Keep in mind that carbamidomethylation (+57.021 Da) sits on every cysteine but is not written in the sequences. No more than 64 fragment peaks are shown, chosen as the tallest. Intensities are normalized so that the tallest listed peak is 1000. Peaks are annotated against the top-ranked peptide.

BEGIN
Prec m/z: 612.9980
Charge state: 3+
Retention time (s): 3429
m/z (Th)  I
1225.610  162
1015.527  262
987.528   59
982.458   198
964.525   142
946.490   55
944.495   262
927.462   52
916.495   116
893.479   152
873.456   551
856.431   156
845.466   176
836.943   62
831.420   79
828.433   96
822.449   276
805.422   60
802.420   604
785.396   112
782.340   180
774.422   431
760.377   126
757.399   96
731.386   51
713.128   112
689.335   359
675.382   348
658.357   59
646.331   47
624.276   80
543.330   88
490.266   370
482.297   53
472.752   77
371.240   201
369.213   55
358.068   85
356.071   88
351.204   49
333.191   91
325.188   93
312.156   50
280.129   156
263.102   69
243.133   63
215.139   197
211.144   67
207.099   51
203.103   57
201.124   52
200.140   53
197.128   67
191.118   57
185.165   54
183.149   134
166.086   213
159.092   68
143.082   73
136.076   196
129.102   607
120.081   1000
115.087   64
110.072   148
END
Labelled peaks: 115.087 [int. AA-CO]; 120.081 [imm F]; 143.082 [int. AA]; 166.086 [y1]; 183.149 [int. PI-CO]; 191.118 [a2]; 211.144 [int. PI]; 263.102 [y2-NH3]; 280.129 [y2]; 325.188 [int. PIN]; 333.191 [int. FGK]; 472.752 [b9²⁺]; 490.266 [y4]; 658.357 [y6-NH3]; 675.382 [y6]; 689.335 [b6]; 774.422 [a7]; 785.396 [b7-NH3]; 802.420 [b7]; 805.422 [y7-NH3]; 822.449 [y7]; 845.466 [a8]; 856.431 [b8-NH3]; 873.456 [b8]; 893.479 [y8]; 916.495 [a9]; 927.462 [b9-NH3]; 944.495 [b9]; 964.525 [y9]; 1015.527 [b10]
Top candidate: AFREANLAAAFGKPINF (99%)
Modifications: none
Formula: C86H129N23O22
Precursor error: +2.1 ppm
Bonds covered: 9 of 16
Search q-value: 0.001
Protein match: Dihydrolipoyl dehydrogenase, mitochondrial (Dld, O08749)
Location: 493-509
Species: Mus musculus
Precursor neutral mass: 1835.972 Da

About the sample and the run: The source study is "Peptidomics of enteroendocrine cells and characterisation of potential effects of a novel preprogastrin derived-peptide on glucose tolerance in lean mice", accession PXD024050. Sampled organism(s): Mus musculus. Take into account that no protease digestion was applied to these peptides. Instrument for these spectra: Q Exactive.